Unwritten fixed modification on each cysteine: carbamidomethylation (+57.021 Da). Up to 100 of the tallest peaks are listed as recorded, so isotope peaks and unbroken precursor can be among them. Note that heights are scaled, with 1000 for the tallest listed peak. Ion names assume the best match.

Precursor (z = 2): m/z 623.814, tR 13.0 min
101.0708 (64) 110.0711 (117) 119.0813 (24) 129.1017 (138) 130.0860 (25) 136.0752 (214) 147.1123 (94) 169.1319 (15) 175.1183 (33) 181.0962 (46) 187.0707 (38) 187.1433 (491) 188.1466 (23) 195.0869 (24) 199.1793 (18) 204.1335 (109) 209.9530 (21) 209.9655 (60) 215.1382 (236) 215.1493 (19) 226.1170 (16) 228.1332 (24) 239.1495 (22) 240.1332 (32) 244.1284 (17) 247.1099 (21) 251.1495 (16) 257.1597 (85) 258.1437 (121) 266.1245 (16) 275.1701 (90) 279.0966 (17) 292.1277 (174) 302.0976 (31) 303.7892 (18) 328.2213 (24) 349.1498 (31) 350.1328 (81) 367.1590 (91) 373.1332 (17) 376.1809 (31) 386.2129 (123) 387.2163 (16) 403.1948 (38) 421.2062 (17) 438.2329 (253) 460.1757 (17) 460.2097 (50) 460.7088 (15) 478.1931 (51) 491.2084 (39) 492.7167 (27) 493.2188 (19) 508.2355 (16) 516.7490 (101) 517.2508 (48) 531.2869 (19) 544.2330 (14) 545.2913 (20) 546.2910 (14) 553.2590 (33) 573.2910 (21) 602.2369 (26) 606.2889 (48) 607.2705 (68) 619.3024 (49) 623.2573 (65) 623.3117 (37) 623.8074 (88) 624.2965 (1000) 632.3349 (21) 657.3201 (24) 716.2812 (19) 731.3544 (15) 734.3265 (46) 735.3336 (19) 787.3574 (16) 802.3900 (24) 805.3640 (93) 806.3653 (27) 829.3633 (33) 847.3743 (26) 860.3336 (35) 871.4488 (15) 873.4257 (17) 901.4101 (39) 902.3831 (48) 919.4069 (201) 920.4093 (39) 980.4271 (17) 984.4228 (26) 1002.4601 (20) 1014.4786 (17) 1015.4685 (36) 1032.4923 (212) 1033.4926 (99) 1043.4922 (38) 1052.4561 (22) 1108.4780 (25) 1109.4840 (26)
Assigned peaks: y1+ at 147.11; y2+ at 204.13; y4+ at 376.18; y5+ at 491.21; y6+ at 619.30; y7+ at 734.33; y8+ at 805.36; y9+ at 919.41; y9++ at 460.21; y10+ at 1032.49; y10++ at 516.75; y11++ at 573.29; b2+ at 215.14; b3+ at 328.22; b8+ at 871.45; b10+ at 1043.49; y1-H2O+ at 129.10; y1-NH3+ at 130.09; y8-H2O+ at 787.36; y9-NH3+ at 902.38; y10-H2O+ at 1014.48; y10-NH3+ at 1015.47; y10-NH3++ at 508.24; a2+ at 187.14; int AD at 187.07; int LN at 228.13; int DK at 244.13; a2+ M+1 at 188.15; y9++ M+1 at 460.71; y10++ M+1 at 517.25; y7+ M+1 at 735.33; y8+ M+1 at 806.37; y9+ M+1 at 920.41; y10+ M+1 at 1033.49
Best match: TILNADKDGDGK (confident)
Mods: none
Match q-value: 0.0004
Source protein: Calcineurin subunit B type 1 (LOC116295216, A0A6P8HR40)
Position in protein: 136-147
Observed mass: 1245.613 Da
Residues whose order the peaks leave open: G9-D10

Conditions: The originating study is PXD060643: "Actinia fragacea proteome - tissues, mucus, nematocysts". Sample source (organism): Actinia fragacea. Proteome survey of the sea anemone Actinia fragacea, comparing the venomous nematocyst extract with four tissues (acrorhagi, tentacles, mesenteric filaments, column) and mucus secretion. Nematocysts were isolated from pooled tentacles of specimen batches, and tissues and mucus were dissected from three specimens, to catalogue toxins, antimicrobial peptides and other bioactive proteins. Recorded for this sample: extract: SDT buffer protein extract, trypsin digest. The digest was prepared with trypsin. Fragmentation by HCD; spectra measured on Q Exactive HF.